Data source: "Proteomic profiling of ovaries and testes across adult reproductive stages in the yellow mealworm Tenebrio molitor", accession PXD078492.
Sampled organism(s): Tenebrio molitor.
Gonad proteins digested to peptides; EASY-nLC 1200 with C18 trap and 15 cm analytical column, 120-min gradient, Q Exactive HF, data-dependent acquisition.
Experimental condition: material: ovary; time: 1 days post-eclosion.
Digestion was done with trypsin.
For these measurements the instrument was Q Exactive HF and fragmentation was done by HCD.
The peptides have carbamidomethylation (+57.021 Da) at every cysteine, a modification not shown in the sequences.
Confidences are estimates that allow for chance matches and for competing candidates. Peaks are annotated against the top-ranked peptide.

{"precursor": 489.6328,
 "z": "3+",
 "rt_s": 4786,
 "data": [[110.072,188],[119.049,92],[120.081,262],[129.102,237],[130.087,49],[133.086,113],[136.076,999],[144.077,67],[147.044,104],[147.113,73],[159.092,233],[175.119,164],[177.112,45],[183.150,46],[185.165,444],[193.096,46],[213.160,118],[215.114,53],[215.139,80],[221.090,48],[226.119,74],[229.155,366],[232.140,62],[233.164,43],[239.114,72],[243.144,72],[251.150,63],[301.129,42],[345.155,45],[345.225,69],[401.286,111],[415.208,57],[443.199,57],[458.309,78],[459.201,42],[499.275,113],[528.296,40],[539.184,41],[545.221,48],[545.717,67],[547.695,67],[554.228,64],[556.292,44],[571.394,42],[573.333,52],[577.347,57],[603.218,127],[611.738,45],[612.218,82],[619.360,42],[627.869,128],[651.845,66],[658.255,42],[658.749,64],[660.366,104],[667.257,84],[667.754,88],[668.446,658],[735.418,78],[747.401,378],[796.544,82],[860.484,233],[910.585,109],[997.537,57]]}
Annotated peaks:
159.092  immonium W
175.119  y1
185.165  a2
213.160  b2
215.114  y2-NH3
232.140  y2
345.155  int TGW
345.225  y3
458.309  y4
459.201  int TGWN
571.394  y5
577.347  y10^2+
619.360  y11-NH3^2+
627.869  y11^2+
668.446  y6
796.544  y7
910.585  y8
Rank 1: LVTGWNKPIIIGR (confident, 99%)
Molecular formula: C69H115N19O16
Mass error: -0.2 ppm
Matched intensity: 31%
Protein: Isopropylmalate dehydrogenase-like domain-containing protein (GEV33_010430, A0A8J6HCV9)
Apparently also in the isolation window: YGFTHLSSGDLLR [z=3] - b2 221.090, y3 401.286, y5 573.333, y6 660.366, y7 747.401, y8 860.484, y9 997.537